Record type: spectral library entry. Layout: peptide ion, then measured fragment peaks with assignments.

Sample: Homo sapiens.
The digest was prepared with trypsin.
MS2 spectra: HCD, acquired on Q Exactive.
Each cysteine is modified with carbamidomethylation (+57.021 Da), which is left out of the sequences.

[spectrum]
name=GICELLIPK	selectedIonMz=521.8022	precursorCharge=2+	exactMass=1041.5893
  Ion m/z Rel. Int. annotation
 101.1076         2 immonium K
 110.0714         2
 116.0167         1
 120.0809         3
 129.1022        11    y1-H2O
 130.0862         4    y1-NH3
 133.0429        29 immonium C(cam)
 136.0755         2
 143.1176       100        a2
 147.1126        13        y1
 171.1126        13        b2
 199.0712         3
 199.1803         2 internal-LL-CO
 211.1438         1 internal-IP
 226.1548        13    y2-H2O
 227.1395         1    y2-NH3
 227.1751         4 internal-LL
 240.1339         3
 243.1339         5 internal-EL
 244.1652        96        y2
 262.0855         7 internal-CE-CO
 273.0540         1
 274.1218         2 internal-IC
 290.0802        20 internal-CE
 312.1549         1
 331.1431         5        b3
 338.2071         2 internal-ELL-H2O
 356.2175        10 internal-ELL
 357.2490        15        y3
 358.1423         1
 369.1766         2
 375.1694         2
 385.1536         2 internal-ICE-H2O
 386.1363         2
 403.1639        48 internal-ICE
 425.2393         2
 427.7434         3 y7-H2O 2+
 436.7487         7     y7 2+
 460.1853         4        b4
 469.3015         2 internal-ELLI
 470.3336         6        y4
 471.2262         3
 482.2610         1
 488.2531         8
 498.2380         4
 499.2187         2
 516.2478        48 internal-ICEL
 528.2477         2
 545.2744         3        a5
 555.2595         2    b5-H2O
 573.2697         5        b5
 583.4170        12        y5
 584.3105         3
 601.3366         5
 611.3196         2
 629.3319        10
 641.3326         2
 658.3580         2        a6
 668.3422         2    b6-H2O
 686.3523         3        b6
 694.4474         1    y6-H2O
 712.4589        11        y6
 781.4255         1    b7-H2O
 872.4891        25        y7
Confidence in the match: 99%

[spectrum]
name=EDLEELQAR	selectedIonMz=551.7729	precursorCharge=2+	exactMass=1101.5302
  Ion m/z Rel. Int. annotation
 102.0553        19        a1
 110.0714        23
 120.0808        28
 129.1022        27
 175.1189        23        y1
 181.0604         7
 183.1128         6
 197.1285         6
 199.0713        13
 201.1233        19
 215.1390         8 internal-LE-CO
 217.0819        10        a2
 227.0662        18    b2-H2O
 229.1182        21
 232.1404         6
 235.1079         7
 241.0819         6 internal-EE-H2O
 243.1337        17 internal-LE
 245.0767        34        b2
 246.1560        18        y2
 253.1657        16
 259.0921        10 internal-EE
 261.1230         5
 270.1926        14
 275.2077         9
 285.1611        23
 294.1448         8
 312.1546        10
 319.1723        29
 335.6846        11
 340.1487        13    b3-H2O
 357.1871         6    y3-NH3
 364.1956        17
 372.1761         6 internal-LEE
 374.2143        30        y3
 389.1809         8
 428.7244        12
 432.2561        28
 437.7294        56
 452.3331         7
 469.1929         6    b4-H2O
 479.3450         6
 480.3285        10
 486.2368         7
 487.2982        54        y4
 495.2430        30
 523.3707       100
 542.7801         8
 569.3146        33
 598.3297         8    y5-H2O
 616.3401        95        y5
 632.4123         6
 670.3615        13
 671.3120         6
 705.8937        10
 709.3641         8
 727.3795        63    y6-H2O
 745.3821        88        y6
 844.4477         5
 858.4666        34        y7
 874.4510        38
 965.5052        14
 973.4932        10        y8
 989.4774        32
Confidence in the match: 99%

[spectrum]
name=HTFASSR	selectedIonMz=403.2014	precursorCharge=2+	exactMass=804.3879
  Ion m/z Rel. Int. annotation
 110.0714       100 immonium H
 112.0870         2 immonium R-NH3
 116.0705         1
 129.1021         3
 138.0661         2
 147.1127         1
 156.0766         2
 158.0924         5    y1-NH3
 166.0973         7
 173.1282         3
 175.1189        23        y1
 183.0552         2
 193.1085         2
 194.0924         2
 195.0875         7
 211.1187         5        a2
 221.1033         2    b2-H2O
 221.1283         2 internal-TF-CO
 239.1137        18        b2
 245.1245         3    y2-NH3
 249.1232         2 internal-TF
 273.1194         2
 303.6717         2
 303.8753         2
 324.1452         2
 324.2027         2
 332.1557         4    y3-NH3
 349.1834         2        y3
 350.1609         1
 372.1829         2
 385.6816         3
 394.1954        30 precursor-H2O 2+
 420.2195        10        y4
 509.2821         1
 550.2635         2    y5-NH3
 567.2878        40        y5
 606.3356         2
 624.3094         4
 634.2919         3
 650.3247         4    y6-H2O
 668.3347        45        y6
 678.3191        27
Confidence in the match: 99%